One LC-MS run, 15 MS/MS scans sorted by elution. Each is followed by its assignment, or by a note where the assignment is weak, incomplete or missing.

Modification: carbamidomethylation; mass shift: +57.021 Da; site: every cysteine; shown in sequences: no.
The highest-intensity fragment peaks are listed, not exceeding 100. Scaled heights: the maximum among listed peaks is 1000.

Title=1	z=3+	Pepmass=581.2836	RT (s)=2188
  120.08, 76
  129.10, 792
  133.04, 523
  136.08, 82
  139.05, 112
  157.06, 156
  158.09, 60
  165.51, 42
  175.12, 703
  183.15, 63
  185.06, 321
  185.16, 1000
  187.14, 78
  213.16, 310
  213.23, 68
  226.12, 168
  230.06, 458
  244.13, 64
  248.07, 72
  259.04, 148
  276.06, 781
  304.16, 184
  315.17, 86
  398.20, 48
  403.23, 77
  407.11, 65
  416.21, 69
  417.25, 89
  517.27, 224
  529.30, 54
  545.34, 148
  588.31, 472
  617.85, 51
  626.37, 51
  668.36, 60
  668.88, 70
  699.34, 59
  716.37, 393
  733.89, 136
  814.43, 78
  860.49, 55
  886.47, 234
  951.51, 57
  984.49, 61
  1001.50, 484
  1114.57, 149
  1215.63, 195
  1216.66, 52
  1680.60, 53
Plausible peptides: {"CDMTAFRESVKIER": "99%"}
Assignments: 120.08 = Imm-F | 133.04 = a_1 | 158.09 = y_1-NH3 | 175.12 = y_1 | 248.07 = a_2 | 276.06 = b_2 | 304.16 = y_2 | 407.11 = b_3 | 417.25 = y_3 | 545.34 = y_4 | 617.85 = y_10 2+ | 733.89 = y_12 2+ | 860.49 = y_7
Looks chimeric with: VLADKTIDGLQANVER, charge 3, m/z 581.32; its peaks: 213.16 = b_2 | 403.23 = y_3 | 517.27 = y_4 | 588.31 = y_5 | 716.37 = y_6 | 886.47 = y_8 | 1001.50 = y_9 | 1215.63 = y_11

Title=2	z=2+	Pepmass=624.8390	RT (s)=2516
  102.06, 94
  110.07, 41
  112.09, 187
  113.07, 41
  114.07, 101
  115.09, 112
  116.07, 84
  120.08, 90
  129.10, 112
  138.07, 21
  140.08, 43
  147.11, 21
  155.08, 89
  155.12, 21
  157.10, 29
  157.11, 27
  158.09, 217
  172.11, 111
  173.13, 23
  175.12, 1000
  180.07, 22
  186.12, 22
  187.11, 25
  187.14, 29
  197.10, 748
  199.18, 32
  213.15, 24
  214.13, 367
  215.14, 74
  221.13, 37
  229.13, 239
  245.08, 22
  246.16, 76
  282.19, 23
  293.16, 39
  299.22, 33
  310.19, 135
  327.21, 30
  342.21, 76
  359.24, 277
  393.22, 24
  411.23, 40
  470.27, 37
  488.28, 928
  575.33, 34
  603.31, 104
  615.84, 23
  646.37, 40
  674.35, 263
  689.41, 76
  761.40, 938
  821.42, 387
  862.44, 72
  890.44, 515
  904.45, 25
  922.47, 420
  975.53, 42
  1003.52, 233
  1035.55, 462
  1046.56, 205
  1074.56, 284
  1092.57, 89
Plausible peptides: {"GRLTFADELAR": "99%"}
Assignments: 102.06 = Imm-E | 112.09 = Imm-R-NH3 | 120.08 = Imm-F | 157.11 = y_1-H2O | 158.09 = y_1-NH3 | 175.12 = y_1 | 187.14 = int LT-CO | 197.10 = b_2-NH3 | 214.13 = b_2 | 215.14 = int LT | 229.13 = y_2-NH3 | 245.08 = int DE | 246.16 = y_2 | 299.22 = a_3 | 310.19 = b_3-NH3 | 327.21 = b_3 | 342.21 = y_3-NH3 | 359.24 = y_3 | 411.23 = b_4-NH3 | 470.27 = y_4-H2O | 488.28 = y_4 | 575.33 = b_5 | 603.31 = y_5 | 615.84 = parent-H2O 2+ | 646.37 = b_6 | 674.35 = y_6 | 761.40 = b_7 | 821.42 = y_7 | 862.44 = a_8 | 890.44 = b_8 | 904.45 = y_8-H2O | 922.47 = y_8 | 975.53 = a_9 | 1003.52 = b_9 | 1035.55 = y_9 | 1046.56 = a_10 | 1074.56 = b_10

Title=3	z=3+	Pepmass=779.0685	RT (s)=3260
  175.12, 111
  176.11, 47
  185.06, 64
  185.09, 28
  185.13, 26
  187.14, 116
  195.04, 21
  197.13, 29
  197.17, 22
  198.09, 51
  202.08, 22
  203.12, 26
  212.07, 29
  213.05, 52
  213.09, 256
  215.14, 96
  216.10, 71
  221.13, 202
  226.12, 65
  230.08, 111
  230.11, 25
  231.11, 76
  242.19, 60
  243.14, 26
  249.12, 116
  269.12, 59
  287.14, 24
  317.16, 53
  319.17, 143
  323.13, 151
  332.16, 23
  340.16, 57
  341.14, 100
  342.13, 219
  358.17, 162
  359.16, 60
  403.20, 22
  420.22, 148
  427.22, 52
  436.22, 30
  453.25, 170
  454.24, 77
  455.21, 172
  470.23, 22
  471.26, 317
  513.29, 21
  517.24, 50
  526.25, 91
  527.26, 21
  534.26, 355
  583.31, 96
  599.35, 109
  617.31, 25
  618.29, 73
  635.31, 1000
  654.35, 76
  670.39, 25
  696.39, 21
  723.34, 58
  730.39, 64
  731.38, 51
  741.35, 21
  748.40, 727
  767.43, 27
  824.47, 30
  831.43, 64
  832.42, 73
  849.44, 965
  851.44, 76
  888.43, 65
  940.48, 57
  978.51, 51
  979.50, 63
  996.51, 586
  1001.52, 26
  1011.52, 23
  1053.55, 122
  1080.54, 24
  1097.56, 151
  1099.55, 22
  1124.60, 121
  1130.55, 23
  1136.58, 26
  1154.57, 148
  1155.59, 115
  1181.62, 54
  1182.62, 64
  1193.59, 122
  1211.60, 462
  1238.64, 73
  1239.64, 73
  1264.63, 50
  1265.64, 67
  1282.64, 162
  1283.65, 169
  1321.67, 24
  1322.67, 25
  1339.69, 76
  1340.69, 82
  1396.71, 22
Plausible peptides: {"DNKLKPDELAGGTFTLTNTGSR": "99%"}
Assignments: 175.12 = y_1 | 185.09 = int PD-CO | 185.13 = int LA | 187.14 = int TL-CO | 197.13 = int TL-H2O | 198.09 = int TN-H2O | 202.08 = a_2 | 212.07 = b_2-H2O | 213.05 = b_2-NH3 | 213.09 = int PD | 215.14 = int TL | 216.10 = int TN | 221.13 = int TF-CO | 230.08 = b_2 | 231.11 = int TF-H2O | 242.19 = int KL | 249.12 = int TF | 287.14 = int AGGT | 319.17 = y_3 | 340.16 = b_3-H2O | 341.14 = b_3-NH3 | 342.13 = int PDE | 358.17 = b_3 | 403.20 = y_4-NH3 | 420.22 = y_4 | 453.25 = b_4-H2O | 455.21 = int PDEL | 470.23 = int KPDE | 471.26 = b_4 | 517.24 = y_5-NH3 | 526.25 = int PDELA | 534.26 = y_5 | 599.35 = b_5 | 617.31 = y_6-H2O | 618.29 = y_6-NH3 | 635.31 = y_6 | 730.39 = y_7-H2O | 731.38 = y_7-NH3 | 748.40 = y_7 | 831.43 = y_8-H2O | 832.42 = y_8-NH3 | 849.44 = y_8 | 940.48 = b_8 | 978.51 = y_9-H2O | 996.51 = y_9 | 1053.55 = b_9 | 1097.56 = y_10 | 1124.60 = b_10 | 1136.58 = y_11-H2O | 1154.57 = y_11 | 1181.62 = b_11 | 1182.62 = b_11 13C | 1193.59 = y_12-H2O | 1211.60 = y_12 | 1238.64 = b_12 | 1239.64 = b_12 13C | 1264.63 = y_13-H2O | 1265.64 = y_13-H2O 13C | 1282.64 = y_13 | 1283.65 = y_13 13C | 1321.67 = b_13-H2O | 1322.67 = b_13-NH3 | 1339.69 = b_13 | 1340.69 = b_13 13C

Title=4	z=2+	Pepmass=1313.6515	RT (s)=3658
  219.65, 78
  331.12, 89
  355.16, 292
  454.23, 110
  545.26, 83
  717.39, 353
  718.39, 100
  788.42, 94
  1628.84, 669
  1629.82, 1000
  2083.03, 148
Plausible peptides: {"SNELTPEQVPGSADAAVTAAPSTGSIR": "60%"}
Assignments: 331.12 = b_3 | 355.16 = int PEQ | 454.23 = int PEQV | 545.26 = b_5 | 717.39 = y_7 | 788.42 = y_8 | 1628.84 = y_18

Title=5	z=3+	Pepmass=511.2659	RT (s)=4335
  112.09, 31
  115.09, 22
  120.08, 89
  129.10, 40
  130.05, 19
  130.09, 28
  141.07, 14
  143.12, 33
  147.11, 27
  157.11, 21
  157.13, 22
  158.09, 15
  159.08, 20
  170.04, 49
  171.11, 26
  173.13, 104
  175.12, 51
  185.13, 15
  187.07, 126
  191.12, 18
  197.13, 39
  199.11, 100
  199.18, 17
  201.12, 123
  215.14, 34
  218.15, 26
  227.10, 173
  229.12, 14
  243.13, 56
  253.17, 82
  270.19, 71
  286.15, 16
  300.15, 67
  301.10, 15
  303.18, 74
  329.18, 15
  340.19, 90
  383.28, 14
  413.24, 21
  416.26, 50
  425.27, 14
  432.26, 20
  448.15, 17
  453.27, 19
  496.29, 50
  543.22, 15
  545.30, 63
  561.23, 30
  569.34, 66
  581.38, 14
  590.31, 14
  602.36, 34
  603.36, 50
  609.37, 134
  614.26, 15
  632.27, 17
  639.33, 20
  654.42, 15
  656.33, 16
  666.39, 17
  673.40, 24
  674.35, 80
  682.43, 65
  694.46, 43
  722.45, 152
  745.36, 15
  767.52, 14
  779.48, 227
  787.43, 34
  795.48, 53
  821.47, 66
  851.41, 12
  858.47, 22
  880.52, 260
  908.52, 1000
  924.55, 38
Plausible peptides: {"ICGTEIALEEIGAR": "90%"}
Assignments: 112.09 = Imm-R-NH3 | 157.11 = y_1-H2O | 158.09 = y_1-NH3 | 175.12 = y_1 | 286.15 = y_3-NH3 | 303.18 = y_3 | 416.26 = y_4 | 543.22 = b_5-H2O | 545.30 = y_5 | 561.23 = b_5 | 656.33 = y_6-H2O | 674.35 = y_6 | 745.36 = b_7 | 787.43 = y_7 | 858.47 = y_8

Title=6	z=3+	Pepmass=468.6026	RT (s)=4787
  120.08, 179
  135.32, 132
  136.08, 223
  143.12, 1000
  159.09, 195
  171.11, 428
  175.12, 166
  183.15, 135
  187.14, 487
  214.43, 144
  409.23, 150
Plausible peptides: {"GIVATLSVVELM[Oxidation]R": "60%"}
Assignments: 143.12 = a_2 | 171.11 = b_2 | 175.12 = y_1

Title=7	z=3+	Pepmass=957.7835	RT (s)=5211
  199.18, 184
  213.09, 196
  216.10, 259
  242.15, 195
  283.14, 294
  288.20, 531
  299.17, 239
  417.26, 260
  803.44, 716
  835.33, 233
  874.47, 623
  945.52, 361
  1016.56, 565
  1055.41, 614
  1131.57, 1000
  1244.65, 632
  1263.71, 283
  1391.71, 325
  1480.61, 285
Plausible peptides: {"M[Oxidation]RDEATDYGPDAAAFLDAAAGTLDGGKR": "90%"}
Assignments: 213.09 = int PD | 417.26 = y_4 | 803.44 = y_8 | 835.33 = b_7 | 874.47 = y_9 | 945.52 = y_10 | 1016.56 = y_11 | 1055.41 = b_9 | 1131.57 = y_12 | 1244.65 = y_13 | 1391.71 = y_14 | 1480.61 = b_14

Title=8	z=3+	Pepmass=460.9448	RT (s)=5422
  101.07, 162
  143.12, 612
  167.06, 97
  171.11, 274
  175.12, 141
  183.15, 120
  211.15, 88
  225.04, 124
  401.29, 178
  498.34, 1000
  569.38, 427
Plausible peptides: {"GLQAVETLAPLLR": "90%"}
Assignments: 101.07 = Imm-Q | 143.12 = a_2 | 171.11 = b_2 | 175.12 = y_1 | 183.15 = int PL-CO | 211.15 = int PL | 401.29 = y_3 | 498.34 = y_4 | 569.38 = y_5

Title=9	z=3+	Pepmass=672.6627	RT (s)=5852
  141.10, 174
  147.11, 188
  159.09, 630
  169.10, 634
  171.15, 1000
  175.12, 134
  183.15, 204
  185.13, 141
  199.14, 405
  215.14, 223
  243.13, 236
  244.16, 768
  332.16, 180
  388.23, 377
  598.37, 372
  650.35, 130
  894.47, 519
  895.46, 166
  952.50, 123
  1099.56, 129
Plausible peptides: {"VVDGEASLM[Oxidation]FGPFATFSPK": "90%"}
Assignments: 147.11 = y_1 | 171.15 = a_2 | 199.14 = b_2 | 244.16 = y_2 | 332.16 = int FSP | 650.35 = y_6 | 894.47 = y_8

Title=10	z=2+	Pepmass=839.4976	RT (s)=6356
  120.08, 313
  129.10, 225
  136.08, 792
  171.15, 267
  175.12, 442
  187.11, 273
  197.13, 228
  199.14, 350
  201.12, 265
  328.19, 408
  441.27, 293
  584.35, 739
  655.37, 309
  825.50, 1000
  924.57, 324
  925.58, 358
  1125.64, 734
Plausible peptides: {"VVELLAEVGLAPALAGR": "90%"}
Assignments: 171.15 = a_2 | 175.12 = y_1 | 199.14 = b_2 | 328.19 = b_3 | 441.27 = b_4 | 584.35 = y_6 | 825.50 = y_9 | 924.57 = y_10 | 925.58 = y_10 13C

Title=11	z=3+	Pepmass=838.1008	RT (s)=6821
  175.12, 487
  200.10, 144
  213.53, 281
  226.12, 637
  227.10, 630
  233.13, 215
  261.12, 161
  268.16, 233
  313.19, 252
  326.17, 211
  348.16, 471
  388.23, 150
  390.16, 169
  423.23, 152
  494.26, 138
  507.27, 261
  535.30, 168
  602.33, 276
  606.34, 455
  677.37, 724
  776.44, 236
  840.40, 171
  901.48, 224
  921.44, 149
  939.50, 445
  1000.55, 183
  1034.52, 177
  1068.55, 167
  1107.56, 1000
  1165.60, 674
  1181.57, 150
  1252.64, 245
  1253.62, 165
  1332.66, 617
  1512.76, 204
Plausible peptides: {"LAQIVDGFGVPYSPEYVAAFVNR": "99%"}
Assignments: 175.12 = y_1 | 227.10 = int PE | 233.13 = int PY-CO | 261.12 = int PY | 313.19 = b_3 | 348.16 = int PYS | 388.23 = y_3 | 390.16 = int PEY | 535.30 = y_4 | 606.34 = y_5 | 677.37 = y_6 | 776.44 = y_7 | 901.48 = b_9 | 939.50 = y_8 | 1000.55 = b_10 | 1068.55 = y_9 | 1165.60 = y_10 | 1252.64 = y_11 | 1512.76 = y_13
Looks chimeric with: AQGGNPPDIAIFPQPGLFADFANR, charge 3, m/z 838.42; its peaks: 200.10 = b_2 | 507.27 = y_4 | 840.40 = y_7 | 921.44 = b_10 | 1034.52 = b_11 | 1107.56 = y_10

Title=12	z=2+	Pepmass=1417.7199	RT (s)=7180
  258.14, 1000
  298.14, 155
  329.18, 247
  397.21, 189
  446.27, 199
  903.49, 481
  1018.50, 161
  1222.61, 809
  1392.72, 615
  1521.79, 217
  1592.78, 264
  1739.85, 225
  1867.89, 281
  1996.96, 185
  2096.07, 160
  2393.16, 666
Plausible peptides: {"SVAIAPAEVEGAFAEGIGFDGSAIEGLTR": "65%", "SVAIAPAEVEGAFAEGLGFDGSAIEGLTR": "20%"}
These differ only by I and L, which have the same mass.
Assignments under the best match: 258.14 = b_3 | 298.14 = int PAE | 329.18 = int GSAI | 397.21 = int PAEV | 446.27 = y_4 | 903.49 = y_9 | 1018.50 = y_10 | 1222.61 = y_12 | 1392.72 = y_14 | 1592.78 = y_16 | 1739.85 = y_17 | 1867.89 = y_19 | 1996.96 = y_20 | 2393.16 = y_24

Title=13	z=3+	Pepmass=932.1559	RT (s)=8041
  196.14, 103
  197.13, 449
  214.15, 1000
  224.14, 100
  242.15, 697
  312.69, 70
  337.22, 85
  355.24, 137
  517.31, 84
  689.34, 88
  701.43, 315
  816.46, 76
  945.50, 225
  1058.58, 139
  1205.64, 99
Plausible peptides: {"QILQGDDIADRVQHFIEDAISGVVR": "90%"}
Assignments: 214.15 = a_2 | 224.14 = b_2-H2O | 242.15 = b_2 | 337.22 = b_3-H2O | 355.24 = b_3 | 517.31 = y_5 | 701.43 = y_7 | 816.46 = y_8 | 945.50 = y_9 | 1058.58 = y_10 | 1205.64 = y_11

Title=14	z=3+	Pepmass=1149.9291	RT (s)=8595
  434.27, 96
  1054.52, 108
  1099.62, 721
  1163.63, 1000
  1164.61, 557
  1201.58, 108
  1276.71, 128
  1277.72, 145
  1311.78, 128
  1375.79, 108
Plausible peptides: {"DLQEDKEPVFDSVQTLEVVLPAFAGM[Oxidation]IATLR": "60%"}
Assignments: 1054.52 = b_9 | 1163.63 = y_11 | 1201.58 = b_10 | 1276.71 = y_12 | 1277.72 = y_12 13C | 1311.78 = y_13-CH4SO | 1375.79 = y_13

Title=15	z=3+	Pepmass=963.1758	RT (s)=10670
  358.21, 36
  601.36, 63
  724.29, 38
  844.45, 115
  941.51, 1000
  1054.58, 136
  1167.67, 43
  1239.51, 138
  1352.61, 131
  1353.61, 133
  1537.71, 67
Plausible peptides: {"GFGDAEFTEVADIIALALLPGADIEALR": "90%"}
Assignments: 601.36 = y_5 | 724.29 = b_7 | 844.45 = y_8 | 941.51 = y_9 | 1167.67 = y_11 | 1239.51 = b_12 | 1352.61 = b_13 | 1353.61 = b_13 13C

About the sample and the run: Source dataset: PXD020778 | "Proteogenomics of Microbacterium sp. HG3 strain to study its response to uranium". Material from Microbacterium sp. was analysed. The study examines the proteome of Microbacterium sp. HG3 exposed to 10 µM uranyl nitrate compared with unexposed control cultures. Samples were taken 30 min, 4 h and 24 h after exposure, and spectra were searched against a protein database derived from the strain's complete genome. Conditions of this sample: strain: HG3. Cleavage enzyme: trypsin. Which instrument? Q Exactive HF.